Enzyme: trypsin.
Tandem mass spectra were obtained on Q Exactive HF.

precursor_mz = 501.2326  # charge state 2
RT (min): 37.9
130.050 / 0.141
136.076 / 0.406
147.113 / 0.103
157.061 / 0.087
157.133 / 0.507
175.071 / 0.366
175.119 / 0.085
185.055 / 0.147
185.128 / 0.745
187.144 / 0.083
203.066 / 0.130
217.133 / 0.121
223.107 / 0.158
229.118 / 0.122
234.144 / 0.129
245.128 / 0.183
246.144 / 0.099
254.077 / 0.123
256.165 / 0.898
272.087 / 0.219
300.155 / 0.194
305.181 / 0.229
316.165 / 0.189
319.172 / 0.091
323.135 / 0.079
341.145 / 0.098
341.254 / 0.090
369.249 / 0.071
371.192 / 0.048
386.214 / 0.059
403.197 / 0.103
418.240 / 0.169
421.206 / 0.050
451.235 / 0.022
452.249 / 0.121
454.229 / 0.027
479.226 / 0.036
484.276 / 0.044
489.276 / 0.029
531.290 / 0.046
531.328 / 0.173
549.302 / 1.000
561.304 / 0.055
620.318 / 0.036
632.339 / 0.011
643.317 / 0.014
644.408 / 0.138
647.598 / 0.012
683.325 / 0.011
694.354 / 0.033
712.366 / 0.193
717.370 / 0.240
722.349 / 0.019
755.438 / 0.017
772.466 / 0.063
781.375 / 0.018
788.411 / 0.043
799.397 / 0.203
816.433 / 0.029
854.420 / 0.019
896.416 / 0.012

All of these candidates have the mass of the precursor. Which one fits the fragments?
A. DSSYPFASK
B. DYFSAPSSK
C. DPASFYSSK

A, namely DSSYPFASK. Matched fragment ions of the b and y series: 8 for A, 3 for B and 2 for C.

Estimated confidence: very strong, 99%
Fragment annotation: y5 (549.302), Imm-Y (136.076), a2 (175.071), y3 (305.181), b3-H2O (272.087), y7 (799.397), y6 (712.366), PFA internal (316.165), b2-H2O (185.055), b2 (203.066), y2 (234.144), y4 (452.249), y1 (147.113), PFAS internal (403.197), y5-H2O (531.290), YPFA internal (479.226), y6-H2O (694.354)
Likely co-fragmented peptide: ETQLLVSGR (2+, m/z 501.78): y1 (175.119), y3 (319.172), y4 (418.240), y5 (531.328), y6 (644.408), y7 (772.466)